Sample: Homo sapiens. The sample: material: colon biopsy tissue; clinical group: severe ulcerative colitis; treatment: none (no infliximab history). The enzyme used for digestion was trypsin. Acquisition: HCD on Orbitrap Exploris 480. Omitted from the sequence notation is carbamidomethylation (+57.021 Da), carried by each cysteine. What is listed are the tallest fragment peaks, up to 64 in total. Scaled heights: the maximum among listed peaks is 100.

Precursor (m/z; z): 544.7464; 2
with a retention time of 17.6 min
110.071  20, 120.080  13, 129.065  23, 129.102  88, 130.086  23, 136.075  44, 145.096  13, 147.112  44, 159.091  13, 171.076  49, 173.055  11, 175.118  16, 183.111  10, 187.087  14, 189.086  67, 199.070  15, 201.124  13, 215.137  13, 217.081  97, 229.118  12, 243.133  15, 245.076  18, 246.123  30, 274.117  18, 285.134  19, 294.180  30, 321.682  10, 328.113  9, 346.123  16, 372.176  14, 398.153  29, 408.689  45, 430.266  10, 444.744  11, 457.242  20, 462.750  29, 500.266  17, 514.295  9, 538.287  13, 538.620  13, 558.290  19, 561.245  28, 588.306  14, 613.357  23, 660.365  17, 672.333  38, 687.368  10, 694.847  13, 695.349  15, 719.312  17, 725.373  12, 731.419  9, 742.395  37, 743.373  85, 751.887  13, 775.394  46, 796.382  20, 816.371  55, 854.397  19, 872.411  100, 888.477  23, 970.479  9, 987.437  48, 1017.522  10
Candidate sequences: {"TDEANTYFK": "high"}
Modifications: none; Calculated monoisotopic mass: 1087.4822 Da; Intensity explained: 48%; Protein match: Intelectin-1 (ITLN1, Q8WWA0); Observed mass: 1087.478 Da
Labelled peaks:
120.08 → F immonium
129.10 → y1-H2O
130.09 → y1-NH3
136.08 → Y immonium
147.11 → y1
189.09 → a2
199.07 → b2-H2O
217.08 → b2
245.08 → internal-DE
294.18 → y2
328.11 → b3-H2O
346.12 → b3
457.24 → y3
558.29 → y4
672.33 → y5
743.37 → y6
854.40 → y7-H2O
872.41 → y7
987.44 → y8